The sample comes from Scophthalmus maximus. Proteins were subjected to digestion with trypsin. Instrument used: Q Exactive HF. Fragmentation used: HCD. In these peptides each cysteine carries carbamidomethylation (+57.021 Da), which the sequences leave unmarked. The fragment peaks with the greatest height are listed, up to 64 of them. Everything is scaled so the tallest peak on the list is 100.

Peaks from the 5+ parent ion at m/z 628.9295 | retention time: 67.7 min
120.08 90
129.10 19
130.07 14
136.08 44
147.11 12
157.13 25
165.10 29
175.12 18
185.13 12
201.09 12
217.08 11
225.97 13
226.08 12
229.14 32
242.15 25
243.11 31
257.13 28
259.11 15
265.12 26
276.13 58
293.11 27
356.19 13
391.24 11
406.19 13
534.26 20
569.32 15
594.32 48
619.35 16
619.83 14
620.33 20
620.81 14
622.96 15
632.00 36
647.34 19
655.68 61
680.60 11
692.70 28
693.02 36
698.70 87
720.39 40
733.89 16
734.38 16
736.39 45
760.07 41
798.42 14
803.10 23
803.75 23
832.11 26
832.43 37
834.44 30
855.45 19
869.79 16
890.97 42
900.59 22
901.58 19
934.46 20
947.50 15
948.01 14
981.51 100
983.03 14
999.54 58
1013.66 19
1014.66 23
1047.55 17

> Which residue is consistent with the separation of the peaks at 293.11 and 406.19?
Gap: 113.08 | Match: leucine or isoleucine (L/I) | Residue mass: 113.08

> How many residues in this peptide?
Residues: 27.

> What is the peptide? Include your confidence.
1. YELQLSEALEAIADKDDVLQDKEHVLR (confidence 99%)

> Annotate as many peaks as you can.
136.08 (imm(Y)), 157.13 (internal AL-CO), 175.12 (y1+), 185.13 (internal AL), 201.09 (internal EA), 217.08 (internal SE), 242.15 (internal LQ), 265.12 (a2+), 293.11 (b2+), 391.24 (y6++), 406.19 (b3+), 534.26 (b4+), 569.32 (y9++), 594.32 (y15+++), 619.35 (a5+), 632.00 (y16+++), 647.34 (b5+), 655.68 (y17+++), 698.70 (y18+++), 733.89 (y12++), 734.38 (b6+), 736.39 (y19+++), 760.07 (y20+++), 803.10 (y21+++), 832.11 (y22+++), 855.45 (y14++), 869.79 (y23+++), 890.97 (y15++), 934.46 (b8+), 947.50 (y16++), 983.03 (y17++), 1047.55 (b9+)

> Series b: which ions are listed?
b2, b3, b4, b5, b6, b8 and b9.

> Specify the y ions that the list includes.
y1, y6, y9, y12, y14, y15, y16, y17, y18, y19, y20, y21, y22 and y23.

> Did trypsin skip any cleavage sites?
Missed cleavages: 2; C-terminal to K15 and K22.